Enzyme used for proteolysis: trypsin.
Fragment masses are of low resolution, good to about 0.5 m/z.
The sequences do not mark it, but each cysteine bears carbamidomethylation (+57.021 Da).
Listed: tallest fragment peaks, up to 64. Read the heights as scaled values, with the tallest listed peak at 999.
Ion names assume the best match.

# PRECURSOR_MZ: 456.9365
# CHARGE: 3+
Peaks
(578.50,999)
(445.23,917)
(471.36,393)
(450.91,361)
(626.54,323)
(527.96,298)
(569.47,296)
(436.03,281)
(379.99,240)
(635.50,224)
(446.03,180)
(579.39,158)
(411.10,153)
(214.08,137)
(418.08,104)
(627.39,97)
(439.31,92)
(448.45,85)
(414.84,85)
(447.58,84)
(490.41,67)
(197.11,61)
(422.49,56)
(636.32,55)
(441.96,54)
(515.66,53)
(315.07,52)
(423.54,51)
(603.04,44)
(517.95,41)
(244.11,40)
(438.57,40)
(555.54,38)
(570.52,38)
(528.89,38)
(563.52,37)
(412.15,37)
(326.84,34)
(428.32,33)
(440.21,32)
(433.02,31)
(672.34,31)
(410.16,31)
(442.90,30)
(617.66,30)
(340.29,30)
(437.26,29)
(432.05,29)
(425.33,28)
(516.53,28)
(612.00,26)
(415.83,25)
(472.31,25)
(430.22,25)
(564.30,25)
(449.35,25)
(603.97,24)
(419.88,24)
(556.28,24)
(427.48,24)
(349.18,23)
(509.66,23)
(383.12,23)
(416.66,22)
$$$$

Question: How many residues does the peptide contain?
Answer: Number of residues: 12.

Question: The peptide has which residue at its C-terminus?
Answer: K = lysine.

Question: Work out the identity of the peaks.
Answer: 214.08 b2, 414.84 y7++, 428.32 b4, 450.91 prec-H2O+++, 471.36 y8++, 527.96 y9++, 569.47 y10-H2O++, 578.50 y10++, 626.54 y11-H2O++, 635.50 y11++, 672.34 y6

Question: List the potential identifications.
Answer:
#1 VNTLIRPDGQKK | confident, 99%